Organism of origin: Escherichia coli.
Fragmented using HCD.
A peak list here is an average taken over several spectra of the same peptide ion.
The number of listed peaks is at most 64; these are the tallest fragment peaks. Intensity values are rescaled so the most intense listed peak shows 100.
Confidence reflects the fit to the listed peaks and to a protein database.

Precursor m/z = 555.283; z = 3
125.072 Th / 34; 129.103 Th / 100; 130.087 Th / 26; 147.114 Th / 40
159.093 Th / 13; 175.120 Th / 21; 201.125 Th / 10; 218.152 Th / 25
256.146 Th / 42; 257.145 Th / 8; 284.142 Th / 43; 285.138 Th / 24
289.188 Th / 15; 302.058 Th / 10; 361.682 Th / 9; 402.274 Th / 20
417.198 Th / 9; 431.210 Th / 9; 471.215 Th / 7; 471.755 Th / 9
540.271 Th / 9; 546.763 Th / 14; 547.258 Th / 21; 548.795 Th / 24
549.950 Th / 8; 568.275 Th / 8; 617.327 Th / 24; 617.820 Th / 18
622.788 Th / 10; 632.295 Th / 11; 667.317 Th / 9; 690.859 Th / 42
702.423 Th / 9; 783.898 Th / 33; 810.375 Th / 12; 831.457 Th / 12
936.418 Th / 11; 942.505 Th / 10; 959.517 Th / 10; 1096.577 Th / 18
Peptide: PWFHHQEGKDIAAK (99%)
Modifications: none
Chemical formula: C77H110N22O20
Calculated monoisotopic mass: 1662.8267 Da
Backbone bonds with an ion: 11 of 13
Ions assigned: y1-H2O (129.10); b2 (284.14); y12^2 (690.86); a2 (256.15); y1 (147.11); y13^2 (783.90); y1-NH3 (130.09); y2 (218.15); FH internal (285.14); y10^2 (548.80); y11^2 (617.33); y4 (402.27); y10 (1096.58); y11^2 iso1 (617.82); y3 (289.19); immonium W (159.09); y8 (831.46); y9 (959.52); y9-NH3 (942.51); b10-H2O^2 (622.79); y2-NH3 (201.13); y7 (702.42); b6^2 (417.20); a4 (540.27); y9-NH3^2 (471.76); b3 (431.21); b4 (568.28); FH-CO internal (257.15); WFH internal (471.22)